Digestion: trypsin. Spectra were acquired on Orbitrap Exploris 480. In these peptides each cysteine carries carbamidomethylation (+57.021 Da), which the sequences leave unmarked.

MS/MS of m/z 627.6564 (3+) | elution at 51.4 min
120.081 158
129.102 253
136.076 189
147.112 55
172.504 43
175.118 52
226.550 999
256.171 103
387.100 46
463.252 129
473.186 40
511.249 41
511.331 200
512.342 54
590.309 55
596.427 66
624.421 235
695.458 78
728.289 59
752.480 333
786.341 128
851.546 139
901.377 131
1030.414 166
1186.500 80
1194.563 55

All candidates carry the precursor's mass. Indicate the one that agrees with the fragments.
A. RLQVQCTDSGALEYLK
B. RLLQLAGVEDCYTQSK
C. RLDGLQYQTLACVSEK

Option B: RLLQLAGVEDCYTQSK. Matching the b and y ions to the spectrum gives 1 for A, 12 for B and 1 for C.

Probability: 99%
Labelled peaks: 147.11 is y1 +K, 463.25 is y4 +TQS, 786.34 is y6 +CY, 901.38 is y7 +D, 1030.41 is y8 +E, 1186.50 is y10 +GV, 511.33 is b4, 256.17 is b4++, 624.42 is b5 +L, 695.46 is b6 +A, 752.48 is b7 +G, 851.55 is b8 +V, 129.10 is y1-H2O, 596.43 is a5, 136.08 is immonium Y